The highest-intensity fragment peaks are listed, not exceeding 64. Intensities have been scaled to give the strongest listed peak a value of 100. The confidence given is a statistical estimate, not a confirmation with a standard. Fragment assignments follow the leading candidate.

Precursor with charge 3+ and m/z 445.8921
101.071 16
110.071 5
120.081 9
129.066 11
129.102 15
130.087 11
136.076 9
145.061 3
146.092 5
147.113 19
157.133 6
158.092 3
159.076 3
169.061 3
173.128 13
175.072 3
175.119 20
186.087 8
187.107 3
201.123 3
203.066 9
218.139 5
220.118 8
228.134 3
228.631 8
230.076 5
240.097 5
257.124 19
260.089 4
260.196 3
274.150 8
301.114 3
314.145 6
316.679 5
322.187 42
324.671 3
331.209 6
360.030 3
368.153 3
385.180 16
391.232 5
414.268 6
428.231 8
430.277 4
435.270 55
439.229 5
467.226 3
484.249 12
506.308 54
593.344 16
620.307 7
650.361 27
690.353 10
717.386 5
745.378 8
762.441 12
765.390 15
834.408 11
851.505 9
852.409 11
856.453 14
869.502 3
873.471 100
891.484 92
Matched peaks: 175.119: y1 | 322.187: y2 | 435.270: y3 | 218.139: y3^2 | 506.308: y4 | 593.344: y5 | 650.361: y6 | 765.390: y7 | 852.409: y8 | 129.066: b2 | 257.124: b3 | 385.180: b4 | 484.249: b5 | 158.092: y1-17 | 316.679: y6-18^2 | 834.408: y8-18 | 240.097: b3-17 | 368.153: b4-17 | 467.226: b5-17 | 101.071: a2 | 145.061: GS internal | 159.076: SA internal | 175.072: SD-28 internal | 186.087: GQ internal | 187.107: VS internal | 203.066: SD internal | 228.134: QV internal | 260.089: SDG internal | 314.145: GQQ internal | 120.081: imm(F)
Candidates, best first:
1. AGQQVSDGSALFR (prob. 99%)
PTMs: none
Formula: C56H90N18O20
Calculated monoisotopic mass: 1334.6579 Da
Precursor mass error: -2.5 ppm
Matched intensity: 48%
Cleavages seen: 11 of 12
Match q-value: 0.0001
Neutral mass: 1334.654 Da
Residues whose order the peaks leave open: A1-G2

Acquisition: Sample source (organism): Arabidopsis thaliana. Conditions of this sample: strain: Col-0; material: root; treatment: biotin 150 µM, 1 h; extract: streptavidin pull-down of biotinylated proteins. Enzyme used for proteolysis: trypsin. Run on Q Exactive HF. Charge deconvolution was applied to those fragments whose charge was readable.